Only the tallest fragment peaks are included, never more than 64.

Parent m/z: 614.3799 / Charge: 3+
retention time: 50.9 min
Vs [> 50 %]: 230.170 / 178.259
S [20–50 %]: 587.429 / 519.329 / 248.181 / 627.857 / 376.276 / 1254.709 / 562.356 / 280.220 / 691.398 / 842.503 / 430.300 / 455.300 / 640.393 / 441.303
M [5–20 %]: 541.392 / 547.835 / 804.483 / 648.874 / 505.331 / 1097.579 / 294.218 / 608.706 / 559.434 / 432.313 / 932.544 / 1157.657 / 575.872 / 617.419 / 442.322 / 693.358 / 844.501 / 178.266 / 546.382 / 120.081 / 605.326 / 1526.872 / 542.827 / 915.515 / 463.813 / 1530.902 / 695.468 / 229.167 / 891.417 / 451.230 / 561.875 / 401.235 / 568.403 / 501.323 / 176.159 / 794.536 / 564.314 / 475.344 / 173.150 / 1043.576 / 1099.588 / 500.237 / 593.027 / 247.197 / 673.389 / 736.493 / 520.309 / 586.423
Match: [TMT6plex]-K[TMT6plex]PPQQLEWK[TMT6plex]
Conf.: 0.99
Modified residues: a TMT 6/10/11-plex tag on the N-terminus, a TMT 6/10/11-plex tag on K1 and a TMT 6/10/11-plex tag on K9 | Elemental formula: C78[13C]12H144N17[15N]3O20 | Precursor neutral mass: 1840.118 Da | Order taken from the database: P3-Q4
Fragment assignments: y1 = 376.276, y2 = 562.356, y3 = 691.398, y4 = 804.483, y5 = 932.544, y7 = 1157.657, y8 = 1254.709, y8++ = 627.857, b1 = 587.429, b1++ = 294.218, b4++ = 455.300, b5++ = 519.329, b6++ = 575.872, b7++ = 640.393, y3-H2O = 673.389, y5-NH3 = 915.515, y6-NH3 = 1043.576, a1 = 559.434, precursor-NH3+++ = 608.706, internal PPQQ = 451.230, internal PPQQL = 564.314, internal PPQQLE = 693.358, intact tag = 230.170

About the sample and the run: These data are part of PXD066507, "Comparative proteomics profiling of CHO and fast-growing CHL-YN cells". Taxonomy: Cricetulus griseus. The sample: tmt channels: CHO-K1-IgG cells, CHL-YN-IgG cells, lung tissue (triplicates); fraction: 23. The proteins underwent trypsin digestion. These are HCD spectra acquired on Orbitrap Fusion Lumos.